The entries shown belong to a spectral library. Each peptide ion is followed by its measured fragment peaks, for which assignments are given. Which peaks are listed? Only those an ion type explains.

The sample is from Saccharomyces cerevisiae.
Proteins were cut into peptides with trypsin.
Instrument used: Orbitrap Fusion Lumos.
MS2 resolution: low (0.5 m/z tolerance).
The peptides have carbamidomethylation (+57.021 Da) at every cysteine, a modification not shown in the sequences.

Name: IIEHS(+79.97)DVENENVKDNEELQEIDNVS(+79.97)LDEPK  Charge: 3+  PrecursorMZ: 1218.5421
129.1	25	y(1)-H2O
199.2	25	a(2)
244.1	100	y(2)
355.2	37	y(3)-H2O
453.5	19	b(8)-H3PO4++
488.2	35	y(4)
601.2	22	y(5)
670.2	22	y(6)-H3PO4 or y(11)++
775.3	23	b(6)
851.8	23	b(14)++ or y(22)-H3PO4+++
874.4	20	b(7)
883.6	34	y(8)-H3PO4
884.6	18	y(8)-H3PO4 isotope
998.5	40	y(9)-H3PO4
999.4	16	y(9)-H3PO4 isotope
1111.5	26	y(10)-H3PO4
1148.4	22	b(10)-H3PO4 or y(29)-H3PO4+++
1204.9	16	y(20)++
1240.7	14	y(11)-H3PO4
1360.7	20	b(11)
Estimated confidence: 0.99

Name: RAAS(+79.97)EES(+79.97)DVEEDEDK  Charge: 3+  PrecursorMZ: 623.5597
129.1	31	a(1) or y(1)-H2O
147.1	45	y(1)
262.1	63	y(2)
299.2	18	b(3)
368.2	36	b(4)-H3PO4
497.2	62	b(5)-H3PO4
498.2	18	b(5)-H3PO4 isotope
506.3	44	y(4)
617.3	21	y(5)-H2O
635.2	51	y(5)
764.2	100	y(6)
765.2	33	y(6) isotope
863.3	25	y(7)
Estimated confidence: 0.99

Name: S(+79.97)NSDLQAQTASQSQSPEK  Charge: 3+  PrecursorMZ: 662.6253
129.1	86	y(1)-H2O
147.1	42	y(1)
369.1	40	b(3)
373.3	71	y(3)
460.3	76	y(4)
627.3	88	b(6)-H3PO4
628.3	46	b(6)-H3PO4 isotope
675.3	90	y(6)
676.2	49	y(6) isotope
890.4	100	y(8)
891.4	74	y(8) isotope
1062.4	54	y(10)
1063.6	33	y(10) isotope
Estimated confidence: 0.90
Could also be: SNS(+79.97)DLQAQTASQSQSPEK, probability 0.05